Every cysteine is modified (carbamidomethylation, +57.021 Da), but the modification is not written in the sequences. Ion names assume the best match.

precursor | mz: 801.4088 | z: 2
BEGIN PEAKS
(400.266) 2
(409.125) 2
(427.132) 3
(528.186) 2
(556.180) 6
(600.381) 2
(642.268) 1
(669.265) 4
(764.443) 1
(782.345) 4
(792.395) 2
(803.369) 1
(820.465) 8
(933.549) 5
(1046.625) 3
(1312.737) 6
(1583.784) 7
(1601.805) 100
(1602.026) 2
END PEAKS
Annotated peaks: [(400.266, "y3"), (600.381, "y5"), (820.465, "y7"), (933.549, "y8"), (1046.625, "y9"), (1312.737, "y11"), (556.180, "b4"), (669.265, "b5"), (782.345, "b6"), (409.125, "b3-H2O"), (528.186, "a4"), (792.395, "precursor-H2O++"), (1601.805, "precursor")]
Putative IDs:
1) CEHEILGYTVKPR (near certain)
Molecular formula: C70H112N20O21S
Error: -0.1 ppm
Intensity explained: 90%
Bonds covered: 6 of 12
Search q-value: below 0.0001
Taxon: Akkermansia muciniphila
Observed mass: 1600.803 Da

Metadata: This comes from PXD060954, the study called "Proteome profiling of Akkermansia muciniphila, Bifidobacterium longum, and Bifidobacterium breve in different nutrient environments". Sample: Akkermansia muciniphila ATCC BAA-835. Proteins were subjected to digestion with trypsin. Acquisition instrument: timsTOF Pro.